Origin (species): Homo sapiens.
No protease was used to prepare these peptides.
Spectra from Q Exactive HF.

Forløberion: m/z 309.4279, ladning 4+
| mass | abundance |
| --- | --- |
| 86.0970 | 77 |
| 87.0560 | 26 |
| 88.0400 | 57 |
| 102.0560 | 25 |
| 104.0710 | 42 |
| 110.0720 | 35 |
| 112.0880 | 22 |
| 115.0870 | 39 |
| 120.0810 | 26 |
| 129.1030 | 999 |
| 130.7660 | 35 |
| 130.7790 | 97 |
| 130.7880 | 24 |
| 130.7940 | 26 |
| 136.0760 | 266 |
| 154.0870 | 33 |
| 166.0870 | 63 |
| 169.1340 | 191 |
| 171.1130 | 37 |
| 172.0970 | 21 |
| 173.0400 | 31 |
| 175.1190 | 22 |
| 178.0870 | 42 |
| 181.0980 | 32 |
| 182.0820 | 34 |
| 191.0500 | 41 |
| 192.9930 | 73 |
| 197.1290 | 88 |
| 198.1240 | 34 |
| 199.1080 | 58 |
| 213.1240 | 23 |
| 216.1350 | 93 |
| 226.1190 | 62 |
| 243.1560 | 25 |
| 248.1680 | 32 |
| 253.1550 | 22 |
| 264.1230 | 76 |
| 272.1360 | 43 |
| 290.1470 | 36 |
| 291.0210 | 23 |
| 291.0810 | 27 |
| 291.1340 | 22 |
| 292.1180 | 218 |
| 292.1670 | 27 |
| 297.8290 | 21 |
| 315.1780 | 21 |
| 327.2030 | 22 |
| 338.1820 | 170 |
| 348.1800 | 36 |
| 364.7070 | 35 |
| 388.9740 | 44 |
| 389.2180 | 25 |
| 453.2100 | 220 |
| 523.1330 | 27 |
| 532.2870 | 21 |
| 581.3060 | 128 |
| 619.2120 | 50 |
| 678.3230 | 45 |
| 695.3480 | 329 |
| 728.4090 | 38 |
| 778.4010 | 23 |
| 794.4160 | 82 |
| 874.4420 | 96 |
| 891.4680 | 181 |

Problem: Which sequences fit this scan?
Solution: KSKPVNKDRY
Assignment confidence: 99%
Alternative assignments: -

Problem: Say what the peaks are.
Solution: [(87.0560, "Imm-N"), (88.0400, "Imm-D"), (112.0880, "Imm-R-NH3"), (136.0760, "Imm-Y"), (182.0820, "y1"), (198.1240, "b2-H2O"), (199.1080, "b2-NH3"), (216.1350, "b2"), (297.8290, "y7 3+"), (327.2030, "b3-NH3"), (338.1820, "y2"), (348.1800, "y5 2+"), (453.2100, "y3"), (581.3060, "y4"), (678.3230, "y5-NH3"), (695.3480, "y5"), (794.4160, "y6"), (874.4420, "y7-NH3"), (891.4680, "y7")]

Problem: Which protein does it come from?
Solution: Small nuclear ribonucleoprotein Sm D2 (SNRPD2, P62316), residues 86 to 95.